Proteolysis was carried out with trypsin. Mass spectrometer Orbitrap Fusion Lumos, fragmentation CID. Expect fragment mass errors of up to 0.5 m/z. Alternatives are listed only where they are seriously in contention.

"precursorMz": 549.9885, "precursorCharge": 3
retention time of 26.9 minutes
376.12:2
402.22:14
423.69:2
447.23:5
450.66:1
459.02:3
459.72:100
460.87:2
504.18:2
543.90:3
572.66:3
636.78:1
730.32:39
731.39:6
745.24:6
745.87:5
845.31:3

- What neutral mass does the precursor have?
  Result 1646.944 Da; calc: (m/z − 1.00728) × 3.

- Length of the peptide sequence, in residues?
  8 amino acid residues.

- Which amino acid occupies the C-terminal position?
  The residue is lysine (K).

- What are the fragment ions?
  * 376.12 = y(1)
* 504.18 = y(2)
* 730.32 = y(4)
* 845.31 = y(5)
* 402.22 = b(3)(2+)
* 459.72 = b(4)(2+)
* 572.66 = b(6)(2+)
* 543.90 = p-H2O(3+)
* 731.39 = y(4) isotope

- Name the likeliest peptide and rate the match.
  [TMT6plex]-K[TMT6plex]TDDPEQK[TMT6plex]
Match probability: 99%